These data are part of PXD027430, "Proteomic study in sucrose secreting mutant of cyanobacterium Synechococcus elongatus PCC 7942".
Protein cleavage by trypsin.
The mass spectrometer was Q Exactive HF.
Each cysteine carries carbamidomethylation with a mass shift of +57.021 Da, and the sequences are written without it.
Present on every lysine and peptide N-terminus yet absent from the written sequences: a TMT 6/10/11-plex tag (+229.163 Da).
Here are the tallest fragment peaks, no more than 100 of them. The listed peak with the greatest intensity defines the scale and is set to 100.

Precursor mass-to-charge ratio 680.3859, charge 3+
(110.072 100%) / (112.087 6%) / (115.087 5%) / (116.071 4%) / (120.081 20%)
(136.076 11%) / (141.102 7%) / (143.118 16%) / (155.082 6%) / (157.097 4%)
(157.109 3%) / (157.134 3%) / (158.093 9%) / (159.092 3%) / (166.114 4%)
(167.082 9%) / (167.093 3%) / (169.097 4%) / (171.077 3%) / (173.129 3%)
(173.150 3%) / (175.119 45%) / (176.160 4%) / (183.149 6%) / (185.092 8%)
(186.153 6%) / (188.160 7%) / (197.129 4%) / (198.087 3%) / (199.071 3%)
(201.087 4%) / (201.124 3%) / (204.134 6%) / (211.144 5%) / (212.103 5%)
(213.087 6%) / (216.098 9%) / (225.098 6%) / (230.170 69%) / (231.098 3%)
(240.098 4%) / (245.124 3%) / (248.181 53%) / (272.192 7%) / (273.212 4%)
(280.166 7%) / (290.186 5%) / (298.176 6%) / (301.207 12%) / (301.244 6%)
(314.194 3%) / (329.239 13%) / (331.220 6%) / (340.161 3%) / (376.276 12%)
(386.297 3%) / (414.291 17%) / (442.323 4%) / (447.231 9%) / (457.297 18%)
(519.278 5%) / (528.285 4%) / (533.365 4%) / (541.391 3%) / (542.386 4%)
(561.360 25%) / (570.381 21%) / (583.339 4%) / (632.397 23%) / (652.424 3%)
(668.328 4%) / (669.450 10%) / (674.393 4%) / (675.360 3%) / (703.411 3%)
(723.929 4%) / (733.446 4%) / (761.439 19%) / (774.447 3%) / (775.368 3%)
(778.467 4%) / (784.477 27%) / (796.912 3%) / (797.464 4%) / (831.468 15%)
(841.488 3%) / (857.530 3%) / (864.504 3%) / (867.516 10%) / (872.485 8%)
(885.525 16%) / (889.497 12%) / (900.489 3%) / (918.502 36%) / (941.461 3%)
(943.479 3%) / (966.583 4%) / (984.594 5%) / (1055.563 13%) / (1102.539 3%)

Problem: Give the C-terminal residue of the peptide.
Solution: Arginine, symbol R.

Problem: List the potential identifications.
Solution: VQLVDTVHSGANTLLSR
Match probability: 0.99

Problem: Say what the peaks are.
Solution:
y1 +R	175.119
y6	703.411
y7 +A	774.447
y8 +G	831.468
y9 +S	918.502
y10 +H	1055.563
y10 2+	528.285
b1 +V	329.239
b2 +Q	457.297
b3 +L	570.381
b4 +V	669.450
b5 +D	784.477
b6 +T	885.525
b7 +V	984.594
b15 2+	889.497
y1-H2O	157.109
y1-NH3	158.093
y2-NH3	245.124
y9-H2O	900.489
y10-H2O 2+	519.278
b4-NH3	652.424
b6-H2O	867.516
b7-H2O	966.583
a1	301.244
a3	542.386
a6	857.530
internal TV-CO	173.129
internal NT-H2O	198.087
internal TV	201.124
internal NT	216.098
internal HS	225.098
imm H	110.072
imm R-NH3	112.087
cleaved tag	230.170

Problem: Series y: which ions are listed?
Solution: y1, y6, y7, y8, y9 and y10.